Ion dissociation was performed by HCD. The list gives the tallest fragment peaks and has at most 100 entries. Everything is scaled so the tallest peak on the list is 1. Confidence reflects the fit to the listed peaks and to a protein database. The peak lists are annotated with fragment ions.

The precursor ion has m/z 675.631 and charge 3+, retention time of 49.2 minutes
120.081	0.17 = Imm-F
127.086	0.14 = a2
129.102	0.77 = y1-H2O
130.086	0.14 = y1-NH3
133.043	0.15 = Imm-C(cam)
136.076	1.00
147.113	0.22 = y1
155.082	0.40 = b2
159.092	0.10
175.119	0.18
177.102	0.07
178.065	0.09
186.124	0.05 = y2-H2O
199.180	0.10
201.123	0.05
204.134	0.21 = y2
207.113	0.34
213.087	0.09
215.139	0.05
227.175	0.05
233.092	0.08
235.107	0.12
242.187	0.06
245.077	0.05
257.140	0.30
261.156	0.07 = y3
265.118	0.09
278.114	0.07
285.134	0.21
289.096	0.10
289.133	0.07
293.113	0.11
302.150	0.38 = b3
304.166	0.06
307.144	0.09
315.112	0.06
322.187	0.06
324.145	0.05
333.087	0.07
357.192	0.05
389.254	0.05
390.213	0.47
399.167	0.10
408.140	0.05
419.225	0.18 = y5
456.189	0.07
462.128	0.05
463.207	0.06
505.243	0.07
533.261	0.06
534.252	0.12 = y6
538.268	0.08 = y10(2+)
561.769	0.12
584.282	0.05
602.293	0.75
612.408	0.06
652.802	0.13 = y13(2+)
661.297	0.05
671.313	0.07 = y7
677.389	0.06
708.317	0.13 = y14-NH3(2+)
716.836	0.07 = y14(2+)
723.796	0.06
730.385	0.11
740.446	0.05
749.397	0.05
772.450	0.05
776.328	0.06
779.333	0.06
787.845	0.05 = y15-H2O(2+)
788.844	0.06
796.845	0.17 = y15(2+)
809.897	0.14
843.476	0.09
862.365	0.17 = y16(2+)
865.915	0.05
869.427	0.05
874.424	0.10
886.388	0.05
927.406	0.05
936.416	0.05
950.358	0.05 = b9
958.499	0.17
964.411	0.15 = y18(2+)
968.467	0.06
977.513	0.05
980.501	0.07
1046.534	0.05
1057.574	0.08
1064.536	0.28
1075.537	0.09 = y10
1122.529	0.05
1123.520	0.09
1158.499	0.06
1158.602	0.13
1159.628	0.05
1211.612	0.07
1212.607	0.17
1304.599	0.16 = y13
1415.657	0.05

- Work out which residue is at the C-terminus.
  K (lysine).

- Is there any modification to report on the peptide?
  Yep: carbamidomethylation on C5 and deamidation on N14.

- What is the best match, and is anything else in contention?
  PGFMC[Carbamidomethyl]QGGDFTRHN[Deamidated]GTGGK, near certain, 99%